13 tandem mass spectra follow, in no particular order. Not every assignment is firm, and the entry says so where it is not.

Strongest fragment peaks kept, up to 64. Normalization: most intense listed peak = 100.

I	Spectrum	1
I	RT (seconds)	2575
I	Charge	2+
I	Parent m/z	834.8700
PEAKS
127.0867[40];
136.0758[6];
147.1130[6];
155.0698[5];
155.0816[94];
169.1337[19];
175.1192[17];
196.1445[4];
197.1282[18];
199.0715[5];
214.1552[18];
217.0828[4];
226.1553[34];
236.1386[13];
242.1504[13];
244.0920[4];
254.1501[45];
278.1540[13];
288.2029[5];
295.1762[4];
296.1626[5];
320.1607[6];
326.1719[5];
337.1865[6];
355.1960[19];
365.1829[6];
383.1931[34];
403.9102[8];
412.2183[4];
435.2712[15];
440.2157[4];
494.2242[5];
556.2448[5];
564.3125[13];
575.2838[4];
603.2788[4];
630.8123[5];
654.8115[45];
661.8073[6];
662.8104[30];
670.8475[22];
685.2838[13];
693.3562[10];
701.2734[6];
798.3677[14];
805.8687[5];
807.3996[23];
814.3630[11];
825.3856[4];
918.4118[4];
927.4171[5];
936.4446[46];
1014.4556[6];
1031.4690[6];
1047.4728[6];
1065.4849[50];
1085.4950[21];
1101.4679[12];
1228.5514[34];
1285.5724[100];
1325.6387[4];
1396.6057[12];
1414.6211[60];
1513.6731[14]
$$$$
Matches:
  GPVEGYEENEEFLR isolated at M+1 - 90%
Monoisotopic mass: 1666.7475 Da | Neutral mass: 1667.725 Da (M+1 peak) | Residues whose order the peaks leave open: none
Ion assignments: y10 at 1285.5724, b2 at 155.0816, y11 at 1414.6211, y8 at 1065.4849, y7 at 936.4446, b3 at 254.1501, a2 at 127.0867, b4 at 383.1931, y9 at 1228.5514, a3 at 226.1553, y6 at 807.3996, int(PV-28) at 169.1337, a4 at 355.1960, int(PV) at 197.1282, y1 at 175.1192, y3 at 435.2712, y12 at 1513.6731, b3-18 at 236.1386, y4 at 564.3125, y11-18 at 1396.6057, y5 at 693.3562, Imm-Y at 136.0758, y8-18 at 1047.4728, b4-18 at 365.1829, y13^2 at 805.8687, int(PVE) at 326.1719, y2 at 288.2029, int(EN) at 244.0920, b6 at 603.2788, a6 at 575.2838, b5 at 440.2157, a5 at 412.2183

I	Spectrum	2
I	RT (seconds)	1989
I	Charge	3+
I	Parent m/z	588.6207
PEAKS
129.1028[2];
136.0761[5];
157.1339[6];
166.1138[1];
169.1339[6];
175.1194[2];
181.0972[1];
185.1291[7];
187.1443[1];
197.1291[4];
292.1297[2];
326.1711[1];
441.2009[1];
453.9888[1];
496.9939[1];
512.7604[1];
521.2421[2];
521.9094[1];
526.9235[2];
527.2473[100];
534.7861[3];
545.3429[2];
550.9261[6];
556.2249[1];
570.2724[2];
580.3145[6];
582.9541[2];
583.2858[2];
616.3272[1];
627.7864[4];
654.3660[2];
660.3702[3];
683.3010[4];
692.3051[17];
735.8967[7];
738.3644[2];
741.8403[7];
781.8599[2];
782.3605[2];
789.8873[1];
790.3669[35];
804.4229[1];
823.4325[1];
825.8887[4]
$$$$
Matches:
  IAPVEN[Deamidated]DNSYDELKR - 98%
Monoisotopic mass: 1762.8374 Da | Neutral mass: 1762.840 Da | Residues whose order the peaks leave open: N8-S9, E12-K14
Ion assignments: y13^3 at 527.2473, y13^2 at 790.3669, y11^2 at 692.3051, y12^2 at 741.8403, b2 at 185.1291, y14^3 at 550.9261, a2 at 157.1339, Imm-Y at 136.0761, y11-18^2 at 683.3010, y10^2 at 627.7864, y14^2 at 825.8887, y5 at 660.3702, y1 at 175.1194, y13-17^2+i at 782.3605, y9^2 at 570.2724, y4 at 545.3429, y13-17^2 at 781.8599, int(PVEN[Deamidated]D) at 556.2249, y6 at 823.4325, int(PVE) at 326.1711, int(PVEN[Deamidated]) at 441.2009, y8^2 at 512.7604

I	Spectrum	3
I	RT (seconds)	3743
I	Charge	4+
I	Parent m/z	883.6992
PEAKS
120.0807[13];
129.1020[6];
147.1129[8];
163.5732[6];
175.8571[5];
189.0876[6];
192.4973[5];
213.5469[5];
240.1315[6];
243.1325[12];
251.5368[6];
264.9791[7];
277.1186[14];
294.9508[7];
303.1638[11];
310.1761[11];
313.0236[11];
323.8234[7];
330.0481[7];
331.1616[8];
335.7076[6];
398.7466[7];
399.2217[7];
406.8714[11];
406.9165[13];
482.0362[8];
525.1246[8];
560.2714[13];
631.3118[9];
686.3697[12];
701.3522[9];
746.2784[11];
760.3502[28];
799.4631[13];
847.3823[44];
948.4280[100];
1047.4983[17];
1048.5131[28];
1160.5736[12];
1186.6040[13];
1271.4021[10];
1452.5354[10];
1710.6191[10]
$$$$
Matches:
  SSGVLEILQPEEIKLQEAMFELVTSEASYYK - 90%
Monoisotopic mass: 3530.7742 Da | Neutral mass: 3530.768 Da | Residues whose order the peaks leave open: S1-V4, L5-I7, Q9-E21, S28-Y29
Ion assignments: y8 at 948.4280, y7 at 847.3823, y6 at 760.3502, y9 at 1047.4983, int(FE) at 277.1186, b21^2 at 1186.6040, Imm-F at 120.0807, y4 at 560.2714, b8 at 799.4631, b7 at 686.3697, int(LE) at 243.1325, y10 at 1160.5736, y2 at 310.1761, a4 at 303.1638, y5 at 631.3118, y1 at 147.1129, b4 at 331.1616, int(GVLE) at 399.2217, y1-18 at 129.1020, int(TS) at 189.0876

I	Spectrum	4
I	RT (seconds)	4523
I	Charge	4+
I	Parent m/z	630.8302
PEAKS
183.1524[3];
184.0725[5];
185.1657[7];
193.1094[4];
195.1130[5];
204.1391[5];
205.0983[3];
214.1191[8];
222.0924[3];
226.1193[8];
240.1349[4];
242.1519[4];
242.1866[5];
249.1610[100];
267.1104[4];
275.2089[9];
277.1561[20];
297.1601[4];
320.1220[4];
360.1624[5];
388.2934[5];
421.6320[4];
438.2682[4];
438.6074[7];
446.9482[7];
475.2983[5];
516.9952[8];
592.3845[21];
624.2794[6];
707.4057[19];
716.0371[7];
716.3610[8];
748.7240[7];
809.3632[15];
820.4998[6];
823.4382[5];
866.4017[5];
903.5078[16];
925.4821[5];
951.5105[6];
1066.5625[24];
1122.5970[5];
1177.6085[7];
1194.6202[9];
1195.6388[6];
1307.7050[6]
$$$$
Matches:
  YIVNGSHEANKLQDMLDGFIKK - 90%
Monoisotopic mass: 2519.2842 Da | Neutral mass: 2519.292 Da | Residues whose order the peaks leave open: Y1-I2, V3-K11, D14-M15, G18-F19
Ion assignments: a2 at 249.1610, y9 at 1066.5625, y5 at 592.3845, b2 at 277.1561, y6 at 707.4057, y10 at 1194.6202, y2 at 275.2089, int(VN) at 214.1191, y20^3 at 748.7240, y10-17 at 1177.6085, y7 at 820.4998, y11 at 1307.7050, int(KL) at 242.1866, y3 at 388.2934, int(DML) at 360.1624, int(HE) at 267.1104, int(LQ) at 242.1519, int(GF) at 205.0983

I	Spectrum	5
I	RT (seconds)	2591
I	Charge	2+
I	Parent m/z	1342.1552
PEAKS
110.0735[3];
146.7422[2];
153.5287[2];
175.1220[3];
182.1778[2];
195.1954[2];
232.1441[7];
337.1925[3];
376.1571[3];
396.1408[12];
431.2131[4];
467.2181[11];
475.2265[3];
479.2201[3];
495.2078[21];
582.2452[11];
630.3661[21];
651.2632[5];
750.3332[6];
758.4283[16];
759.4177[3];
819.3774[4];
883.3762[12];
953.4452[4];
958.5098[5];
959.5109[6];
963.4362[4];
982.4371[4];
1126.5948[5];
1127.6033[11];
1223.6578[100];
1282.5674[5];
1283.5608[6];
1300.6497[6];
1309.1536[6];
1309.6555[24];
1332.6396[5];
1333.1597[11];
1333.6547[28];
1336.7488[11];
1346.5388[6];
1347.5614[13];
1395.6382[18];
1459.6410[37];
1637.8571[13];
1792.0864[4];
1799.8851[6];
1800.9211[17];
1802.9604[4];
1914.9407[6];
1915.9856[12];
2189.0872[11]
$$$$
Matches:
  QMHVSSVDYGNELPPAAEQPTSIGR - 90%
Monoisotopic mass: 2682.2708 Da | Neutral mass: 2682.296 Da | Residues whose order the peaks leave open: Q1-V7, Y9-E12, P15-A16, A17-E18, P20-I23
Ion assignments: y12 at 1223.6578, p-17^2 at 1333.6547, y6 at 630.3661, y7 at 758.4283, b12 at 1347.5614, y13 at 1336.7488, p-18^2 at 1333.1597, y2 at 232.1441, y18 at 1914.9407, y17 at 1799.8851, y9+i at 959.5109, y9 at 958.5098, y11 at 1126.5948, b15-17^2 at 819.3774, b18^2 at 963.4362, b4-17 at 479.2201, int(PPAA) at 337.1925, y1 at 175.1220, Imm-H at 110.0735

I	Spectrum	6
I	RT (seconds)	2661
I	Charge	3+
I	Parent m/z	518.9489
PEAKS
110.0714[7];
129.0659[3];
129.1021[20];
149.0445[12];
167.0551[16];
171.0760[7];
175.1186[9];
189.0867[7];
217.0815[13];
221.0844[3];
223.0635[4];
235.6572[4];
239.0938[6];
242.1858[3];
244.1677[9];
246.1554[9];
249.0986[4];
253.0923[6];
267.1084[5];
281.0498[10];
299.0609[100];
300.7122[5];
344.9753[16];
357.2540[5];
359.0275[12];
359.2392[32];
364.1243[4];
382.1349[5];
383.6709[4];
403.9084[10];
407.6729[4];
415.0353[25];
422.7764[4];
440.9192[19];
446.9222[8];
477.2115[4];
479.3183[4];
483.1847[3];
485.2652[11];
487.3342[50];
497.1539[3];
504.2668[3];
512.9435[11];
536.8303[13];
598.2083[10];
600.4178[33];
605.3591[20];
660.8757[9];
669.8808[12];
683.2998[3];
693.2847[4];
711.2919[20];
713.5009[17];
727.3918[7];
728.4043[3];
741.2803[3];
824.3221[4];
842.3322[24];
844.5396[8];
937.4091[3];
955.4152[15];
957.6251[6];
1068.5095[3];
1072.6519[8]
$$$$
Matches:
  TDEHDLMLLKLAR - 99%
Monoisotopic mass: 1553.8236 Da | Neutral mass: 1553.825 Da | Residues whose order the peaks leave open: none
Ion assignments: y4 at 487.3342, y5 at 600.4178, y3 at 359.2392, b7 at 842.3322, y10^2 at 605.3591, b6 at 711.2919, y6 at 713.5009, b8 at 955.4152, b2 at 217.0815, y9^2 at 536.8303, y11^2 at 669.8808, y12^3 at 485.2652, p-18^3 at 512.9435, y10^3 at 403.9084, b5 at 598.2083, y1 at 175.1186, y2 at 246.1554, y4^2 at 244.1677, y11-18^2 at 660.8757, y11^3 at 446.9222, y9 at 1072.6519, y7 at 844.5396, a2 at 189.0867, y12^2 at 727.3918, Imm-H at 110.0714, y8 at 957.6251, int(HD) at 253.0923, y5^2 at 300.7122, int(DEH) at 382.1349, y6^2 at 357.2540, int(EH) at 267.1084, b7-18 at 824.3221, b6-18 at 693.2847, y4-17^2 at 235.6572, int(EH-18) at 249.0986, int(DEH-18) at 364.1243, y8^2 at 479.3183, y7^2 at 422.7764, int(LK) at 242.1858, b8-18 at 937.4091, b9 at 1068.5095, a6 at 683.2998, b4 at 483.1847

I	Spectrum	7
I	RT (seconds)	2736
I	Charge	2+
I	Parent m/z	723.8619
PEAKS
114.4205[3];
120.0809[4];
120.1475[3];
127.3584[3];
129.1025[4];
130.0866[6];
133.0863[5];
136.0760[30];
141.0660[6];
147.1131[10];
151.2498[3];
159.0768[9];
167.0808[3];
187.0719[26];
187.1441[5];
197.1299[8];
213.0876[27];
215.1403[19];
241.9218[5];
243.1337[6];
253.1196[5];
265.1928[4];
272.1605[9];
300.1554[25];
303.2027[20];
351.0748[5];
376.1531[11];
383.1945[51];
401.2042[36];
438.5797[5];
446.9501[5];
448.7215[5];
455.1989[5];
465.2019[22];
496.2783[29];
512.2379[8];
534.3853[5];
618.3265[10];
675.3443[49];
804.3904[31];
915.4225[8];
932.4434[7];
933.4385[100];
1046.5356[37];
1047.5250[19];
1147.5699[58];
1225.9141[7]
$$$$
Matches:
  GEITIQ[Deamidated]EGWEGVK - 99%
Monoisotopic mass: 1445.7038 Da | Neutral mass: 1445.709 Da | Residues whose order the peaks leave open: G1-E2, W9-E10, G11-V12
Ion assignments: y8 at 933.4385, y10 at 1147.5699, b4-18 at 383.1945, y6 at 675.3443, y9 at 1046.5356, b4 at 401.2042, y7 at 804.3904, b5-18 at 496.2783, b2 at 187.0719, b3 at 300.1554, y3 at 303.2027, int(IT) at 215.1403, y5 at 618.3265, y1 at 147.1131, a3 at 272.1605, a2 at 159.0768, y8-18 at 915.4225, int(IT-18) at 197.1299, int(EI) at 243.1337, y1-17 at 130.0866, int(IT-28) at 187.1441, y1-18 at 129.1025

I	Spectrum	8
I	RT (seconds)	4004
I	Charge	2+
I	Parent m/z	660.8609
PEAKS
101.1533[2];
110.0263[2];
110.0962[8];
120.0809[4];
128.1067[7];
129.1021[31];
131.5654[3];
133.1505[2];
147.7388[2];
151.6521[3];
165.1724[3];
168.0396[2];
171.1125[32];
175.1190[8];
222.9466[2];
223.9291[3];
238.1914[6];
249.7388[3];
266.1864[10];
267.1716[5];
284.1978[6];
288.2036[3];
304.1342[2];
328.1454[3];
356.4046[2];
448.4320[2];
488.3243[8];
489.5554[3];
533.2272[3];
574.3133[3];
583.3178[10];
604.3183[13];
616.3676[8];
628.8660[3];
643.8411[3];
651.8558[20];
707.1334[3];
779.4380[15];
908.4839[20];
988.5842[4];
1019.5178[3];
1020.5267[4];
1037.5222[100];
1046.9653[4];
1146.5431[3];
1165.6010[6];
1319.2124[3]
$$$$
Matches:
  [Acetyl]-LKEEYQSLIR - 98%
Monoisotopic mass: 1319.7085 Da | Neutral mass: 1319.707 Da | Residues whose order the peaks leave open: S7-L8
Ion assignments: y8 at 1037.5222, p-18^2 at 651.8558, y7 at 908.4839, y6 at 779.4380, y9^2 at 583.3178, b2-18 at 266.1864, y5 at 616.3676, y1 at 175.1190, y4 at 488.3243, a1 at 128.1067, b2 at 284.1978, y9 at 1165.6010, b2-17 at 267.1716, y9-18^2 at 574.3133, y8-18 at 1019.5178, y2 at 288.2036

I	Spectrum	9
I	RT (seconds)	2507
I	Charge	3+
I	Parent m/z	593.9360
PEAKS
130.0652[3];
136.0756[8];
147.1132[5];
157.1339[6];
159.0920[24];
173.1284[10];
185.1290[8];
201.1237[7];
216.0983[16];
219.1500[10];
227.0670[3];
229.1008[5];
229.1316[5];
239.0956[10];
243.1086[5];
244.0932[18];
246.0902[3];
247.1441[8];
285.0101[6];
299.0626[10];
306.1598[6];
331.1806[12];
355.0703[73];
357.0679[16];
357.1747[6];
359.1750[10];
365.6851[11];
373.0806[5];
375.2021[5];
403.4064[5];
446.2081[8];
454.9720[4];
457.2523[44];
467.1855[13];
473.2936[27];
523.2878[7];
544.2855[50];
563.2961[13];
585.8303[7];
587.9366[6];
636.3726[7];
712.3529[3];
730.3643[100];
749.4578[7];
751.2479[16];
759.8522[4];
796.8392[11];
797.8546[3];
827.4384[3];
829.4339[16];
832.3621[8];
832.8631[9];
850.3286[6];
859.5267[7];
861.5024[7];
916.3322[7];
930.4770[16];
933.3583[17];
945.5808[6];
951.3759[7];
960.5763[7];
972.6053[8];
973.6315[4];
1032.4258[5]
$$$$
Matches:
  N[Deamidated]QYDNDVTVWSPQGR - 80%
  NQ[Deamidated]YDNDVTVWSPQGR - 20%
Localization is not certain.
Neutral mass: 1778.786 Da
Ion assignments, taking the likeliest candidate: y6 at 730.3643, y5 at 544.2855, y4 at 457.2523, Imm-W at 159.0920, b2 at 244.0932, b8-18 at 933.3583, a2 at 216.0983, y8 at 930.4770, y7 at 829.4339, b6 at 751.2479, y6^2 at 365.6851, int(VT-28) at 173.1284, Imm-Y at 136.0756, int(VT) at 201.1237, b8 at 951.3759, y6-17^2 at 357.1747, b7 at 850.3286, p-18^3 at 587.9366, b9-18 at 1032.4258, y4^2 at 229.1316, y13-18^2 at 759.8522, b2-17 at 227.0670, y6-18 at 712.3529

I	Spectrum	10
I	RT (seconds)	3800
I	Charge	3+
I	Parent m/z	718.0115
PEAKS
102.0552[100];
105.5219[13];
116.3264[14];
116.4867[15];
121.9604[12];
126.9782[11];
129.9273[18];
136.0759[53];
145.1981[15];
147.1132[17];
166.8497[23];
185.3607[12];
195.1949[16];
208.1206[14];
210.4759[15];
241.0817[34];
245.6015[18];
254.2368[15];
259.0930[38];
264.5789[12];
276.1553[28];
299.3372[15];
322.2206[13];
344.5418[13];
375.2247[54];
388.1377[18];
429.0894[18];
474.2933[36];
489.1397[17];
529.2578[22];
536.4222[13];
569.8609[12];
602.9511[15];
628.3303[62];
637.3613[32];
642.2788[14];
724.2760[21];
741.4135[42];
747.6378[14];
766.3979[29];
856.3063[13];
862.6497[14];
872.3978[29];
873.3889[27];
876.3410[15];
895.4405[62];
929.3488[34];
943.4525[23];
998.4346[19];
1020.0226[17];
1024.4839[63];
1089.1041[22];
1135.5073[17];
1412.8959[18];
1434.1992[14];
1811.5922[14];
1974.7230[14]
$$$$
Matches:
  [Carbamyl]-KVEEVLEEEEEEYVVEK - 99%
Monoisotopic mass: 2151.0107 Da | Neutral mass: 2151.013 Da | Residues whose order the peaks leave open: K1-E4
Ion assignments: Imm-E at 102.0552, y8 at 1024.4839, y7 at 895.4405, b5 at 628.3303, y3 at 375.2247, Imm-Y at 136.0759, b6 at 741.4135, y4 at 474.2933, y5 at 637.3613, y6 at 766.3979, y2 at 276.1553, b4 at 529.2578, int(EEE) at 388.1377, y1 at 147.1132, y9-18 at 1135.5073

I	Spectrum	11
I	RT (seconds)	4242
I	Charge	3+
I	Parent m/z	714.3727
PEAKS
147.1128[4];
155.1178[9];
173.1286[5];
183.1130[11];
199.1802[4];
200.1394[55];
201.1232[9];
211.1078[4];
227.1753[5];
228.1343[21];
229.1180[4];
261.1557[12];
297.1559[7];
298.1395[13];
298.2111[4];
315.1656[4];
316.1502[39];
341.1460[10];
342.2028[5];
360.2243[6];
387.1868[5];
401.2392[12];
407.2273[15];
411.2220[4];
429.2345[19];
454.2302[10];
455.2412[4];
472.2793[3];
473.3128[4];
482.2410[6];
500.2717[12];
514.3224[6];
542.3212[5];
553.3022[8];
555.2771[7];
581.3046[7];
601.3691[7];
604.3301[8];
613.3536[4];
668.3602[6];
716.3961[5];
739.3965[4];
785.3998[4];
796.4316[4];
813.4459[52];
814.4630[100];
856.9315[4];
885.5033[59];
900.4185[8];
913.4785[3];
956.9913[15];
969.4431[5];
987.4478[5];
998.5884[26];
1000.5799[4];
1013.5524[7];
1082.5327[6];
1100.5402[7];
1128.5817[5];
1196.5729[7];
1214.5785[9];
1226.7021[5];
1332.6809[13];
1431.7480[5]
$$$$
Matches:
  NLSLSGHVGFDSLPDQLVNK isolated at M+1 - 90%
Monoisotopic mass: 2139.0960 Da | Neutral mass: 2140.096 Da (M+1 peak) | Residues whose order the peaks leave open: N1-L2, S5-H7, G9-F10, D11-S12
Ion assignments: a2 at 200.1394, y7 at 813.4459, int(DSL) at 316.1502, b2 at 228.1343, y7^2 at 407.2273, y18^2 at 956.9913, y12 at 1332.6809, b3-17 at 298.1395, y2 at 261.1557, int(LSLS) at 401.2392, int(PDQ) at 341.1460, int(LPDQ) at 454.2302, b12 at 1214.5785, int(PDQLV) at 553.3022, b12-18 at 1196.5729, y5 at 601.3691, b6-17 at 555.2771, b3-18 at 297.1559, y3 at 360.2243, y13 at 1431.7480, y6 at 716.3961, y10 at 1128.5817, b3 at 315.1656, b2-17 at 211.1078, b4-17 at 411.2220, y4 at 473.3128, y1 at 147.1128, y16^2 at 856.9315, y17^2 at 913.4785

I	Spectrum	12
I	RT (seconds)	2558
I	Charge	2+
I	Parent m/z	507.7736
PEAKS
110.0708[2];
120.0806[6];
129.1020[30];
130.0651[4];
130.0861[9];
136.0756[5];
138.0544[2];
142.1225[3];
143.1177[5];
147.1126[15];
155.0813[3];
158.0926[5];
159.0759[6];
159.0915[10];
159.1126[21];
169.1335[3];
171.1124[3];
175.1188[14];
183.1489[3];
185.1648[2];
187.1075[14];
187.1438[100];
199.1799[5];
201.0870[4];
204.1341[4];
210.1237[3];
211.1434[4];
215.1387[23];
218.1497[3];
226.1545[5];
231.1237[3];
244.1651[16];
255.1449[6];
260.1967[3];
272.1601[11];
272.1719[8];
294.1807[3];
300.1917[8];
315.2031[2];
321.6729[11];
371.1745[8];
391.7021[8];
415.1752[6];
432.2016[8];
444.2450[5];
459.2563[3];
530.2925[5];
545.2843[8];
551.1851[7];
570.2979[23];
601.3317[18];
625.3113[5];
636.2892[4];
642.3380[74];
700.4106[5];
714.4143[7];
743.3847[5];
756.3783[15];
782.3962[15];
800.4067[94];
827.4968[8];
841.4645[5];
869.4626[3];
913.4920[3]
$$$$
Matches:
  TLGTPLC[Carbamidomethyl]PR - 99%
Monoisotopic mass: 1013.5328 Da | Neutral mass: 1013.533 Da | Residues whose order the peaks leave open: none
Ion assignments: a2 at 187.1438, y7 at 800.4067, y5 at 642.3380, b2 at 215.1387, a3 at 244.1651, y7-18 at 782.3962, y1 at 175.1188, b3 at 272.1601, y5^2 at 321.6729, y3 at 432.2016, y2 at 272.1719, y7-18^2 at 391.7021, int(PLC[Carbamidomethyl]) at 371.1745, y4 at 545.2843, y3-17 at 415.1752, y2-17 at 255.1449, int(GT) at 159.0759, int(LG-28) at 143.1177, y5-17 at 625.3113, y1-17 at 158.0926, int(PL) at 211.1434, int(PL-28) at 183.1489, int(LG) at 171.1124, y8 at 913.4920

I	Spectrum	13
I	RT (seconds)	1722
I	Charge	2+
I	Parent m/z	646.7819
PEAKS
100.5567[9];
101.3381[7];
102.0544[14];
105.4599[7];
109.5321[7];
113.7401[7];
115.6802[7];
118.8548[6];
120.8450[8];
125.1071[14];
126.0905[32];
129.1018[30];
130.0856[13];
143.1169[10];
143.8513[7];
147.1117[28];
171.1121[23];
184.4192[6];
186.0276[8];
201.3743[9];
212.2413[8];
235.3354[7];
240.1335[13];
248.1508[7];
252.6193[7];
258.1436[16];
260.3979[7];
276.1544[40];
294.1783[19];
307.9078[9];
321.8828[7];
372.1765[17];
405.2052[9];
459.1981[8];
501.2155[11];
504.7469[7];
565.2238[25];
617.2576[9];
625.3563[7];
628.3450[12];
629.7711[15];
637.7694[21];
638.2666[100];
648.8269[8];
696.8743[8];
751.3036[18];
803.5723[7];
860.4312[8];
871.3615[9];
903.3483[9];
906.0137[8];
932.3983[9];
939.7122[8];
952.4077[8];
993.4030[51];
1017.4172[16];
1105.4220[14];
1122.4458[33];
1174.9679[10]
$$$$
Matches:
  [Acetyl]-KENQWC[Carbamidomethyl]EEK - 99%
Monoisotopic mass: 1291.5503 Da | Neutral mass: 1291.549 Da | Residues whose order the peaks leave open: N3-Q4, C6-E7
Ion assignments: p-17^2 at 638.2666, y7 at 993.4030, y2 at 276.1544, y8 at 1122.4458, y1-18 at 129.1018, y1 at 147.1117, y4 at 565.2238, b1 at 171.1121, p-18^2 at 637.7694, y5 at 751.3036, y2-18 at 258.1436, y8-17 at 1105.4220, Imm-E at 102.0544, y1-17 at 130.0856, a1 at 143.1169

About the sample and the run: Sample source (organism): Homo sapiens. Protein cleavage by trypsin. Fragmentation mode: HCD.